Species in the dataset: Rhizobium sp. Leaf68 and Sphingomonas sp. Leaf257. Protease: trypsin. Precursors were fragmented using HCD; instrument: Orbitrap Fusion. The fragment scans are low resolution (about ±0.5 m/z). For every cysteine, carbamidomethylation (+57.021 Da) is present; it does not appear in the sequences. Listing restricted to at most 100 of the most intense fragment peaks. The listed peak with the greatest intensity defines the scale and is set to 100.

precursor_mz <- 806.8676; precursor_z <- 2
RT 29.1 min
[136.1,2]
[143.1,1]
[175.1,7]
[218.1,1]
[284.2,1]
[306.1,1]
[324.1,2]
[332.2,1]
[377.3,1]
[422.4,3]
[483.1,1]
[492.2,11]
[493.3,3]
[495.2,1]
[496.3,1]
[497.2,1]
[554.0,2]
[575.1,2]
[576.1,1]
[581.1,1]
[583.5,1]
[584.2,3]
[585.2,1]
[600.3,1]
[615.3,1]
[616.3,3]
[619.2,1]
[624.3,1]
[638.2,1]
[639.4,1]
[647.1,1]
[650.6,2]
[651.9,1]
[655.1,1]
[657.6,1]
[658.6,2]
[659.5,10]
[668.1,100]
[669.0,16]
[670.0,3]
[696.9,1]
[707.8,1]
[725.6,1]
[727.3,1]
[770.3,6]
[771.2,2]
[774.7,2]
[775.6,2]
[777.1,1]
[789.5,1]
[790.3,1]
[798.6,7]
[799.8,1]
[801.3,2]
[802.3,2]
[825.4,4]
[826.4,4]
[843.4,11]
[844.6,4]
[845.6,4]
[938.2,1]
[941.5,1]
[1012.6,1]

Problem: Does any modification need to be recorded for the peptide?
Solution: No, nothing to report.

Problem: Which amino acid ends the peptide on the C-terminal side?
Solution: R, arginine.

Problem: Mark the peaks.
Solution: {"175.1": "y1 +R", "843.4": "y6", "422.4": "y6^2+", "668.1": "y11^2+", "584.2": "b5", "770.3": "b7 +AD", "825.4": "y6-H2O", "585.2": "b5 isotope", "771.2": "b7 isotope", "844.6": "y6 isotope"}

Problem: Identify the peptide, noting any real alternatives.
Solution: YDPAHADWPNRDR (0.99)